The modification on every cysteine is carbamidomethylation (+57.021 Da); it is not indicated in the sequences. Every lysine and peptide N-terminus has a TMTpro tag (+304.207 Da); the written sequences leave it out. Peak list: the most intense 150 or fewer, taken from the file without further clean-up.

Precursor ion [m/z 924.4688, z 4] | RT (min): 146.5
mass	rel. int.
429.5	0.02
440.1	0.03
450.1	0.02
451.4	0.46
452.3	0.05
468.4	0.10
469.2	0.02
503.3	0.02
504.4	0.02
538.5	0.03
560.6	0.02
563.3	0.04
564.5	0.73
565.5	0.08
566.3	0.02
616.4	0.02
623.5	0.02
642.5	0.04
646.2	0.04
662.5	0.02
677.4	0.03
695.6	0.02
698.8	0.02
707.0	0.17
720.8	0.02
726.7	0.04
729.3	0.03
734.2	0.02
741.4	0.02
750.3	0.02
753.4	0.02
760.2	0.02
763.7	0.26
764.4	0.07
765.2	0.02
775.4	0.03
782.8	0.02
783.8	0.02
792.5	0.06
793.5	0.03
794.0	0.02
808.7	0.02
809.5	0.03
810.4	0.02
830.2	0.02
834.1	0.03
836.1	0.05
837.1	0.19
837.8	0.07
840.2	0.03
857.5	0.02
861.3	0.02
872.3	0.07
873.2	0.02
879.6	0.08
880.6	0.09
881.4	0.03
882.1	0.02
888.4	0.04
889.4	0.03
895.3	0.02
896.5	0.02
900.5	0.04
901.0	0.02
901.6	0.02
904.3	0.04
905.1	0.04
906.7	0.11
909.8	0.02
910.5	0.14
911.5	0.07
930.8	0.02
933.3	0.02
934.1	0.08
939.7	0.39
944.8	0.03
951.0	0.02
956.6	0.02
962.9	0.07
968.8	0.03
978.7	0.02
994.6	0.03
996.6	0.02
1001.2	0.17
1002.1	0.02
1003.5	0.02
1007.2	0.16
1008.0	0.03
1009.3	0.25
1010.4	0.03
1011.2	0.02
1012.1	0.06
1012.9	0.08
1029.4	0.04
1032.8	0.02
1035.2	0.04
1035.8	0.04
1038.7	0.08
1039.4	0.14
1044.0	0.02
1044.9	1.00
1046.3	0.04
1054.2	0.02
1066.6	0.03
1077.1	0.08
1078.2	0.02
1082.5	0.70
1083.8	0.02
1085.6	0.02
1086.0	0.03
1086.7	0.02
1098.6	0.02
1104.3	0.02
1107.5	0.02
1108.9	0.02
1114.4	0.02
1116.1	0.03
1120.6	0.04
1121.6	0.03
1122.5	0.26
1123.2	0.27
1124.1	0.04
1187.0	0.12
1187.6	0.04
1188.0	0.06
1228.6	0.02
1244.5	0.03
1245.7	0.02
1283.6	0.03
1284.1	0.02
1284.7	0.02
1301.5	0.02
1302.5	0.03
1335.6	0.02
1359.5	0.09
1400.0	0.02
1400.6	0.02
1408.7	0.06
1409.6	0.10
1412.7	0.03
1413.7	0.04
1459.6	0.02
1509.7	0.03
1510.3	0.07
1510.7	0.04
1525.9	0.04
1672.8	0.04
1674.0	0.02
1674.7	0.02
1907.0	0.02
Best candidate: YPDETPLYEIFSQENLEDNDVSDILK
Confidence: 99%
Runners-up: none
Mods: only the fixed ones
Molecular formula: C153[13C]14H254N32[15N]4O57
Precursor error: +0.7 ppm
From protein: RWD domain-containing protein 1 (Rwdd1, Q9CQK7)
Location: 60-85
Protein's organism: Mus musculus
Observed mass: 3693.846 Da
Ion assignments: y1 451.4, y1 iso1 452.3, b1 468.4, b1 iso1 469.2, y2 564.5, y2 iso1 565.5, y3 677.4, b9^2+ 707.0, b10^2+ 763.7, b4 809.5, b4 iso1 810.4, b11^2+ 837.1, y5 879.6, b12^2+ 880.6, b5 910.5, b5 iso1 911.5, b14^2+ 1009.3, y15^2+ 1012.1, b7 1120.6, b7 iso1 1121.6, b16^2+ 1122.5, b17^2+ 1187.0, b20^2+ 1359.5, b21^2+ 1408.7, b9 1412.7, b10 1525.9, b11 1672.8, b11 iso1 1674.0

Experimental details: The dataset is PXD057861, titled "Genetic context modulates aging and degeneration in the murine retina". The sample derives from Mus musculus. Recorded for this sample: material: retina; mixed conditions: nine mouse strains at 4, 12 and 18 months, both sexes, plus pooled carrier channel. Cleaved with trypsin. The peptide ions were fragmented by CID; the mass spectrometer was Orbitrap Eclipse. Fragments were measured at unit resolution, so match them within 0.5 m/z.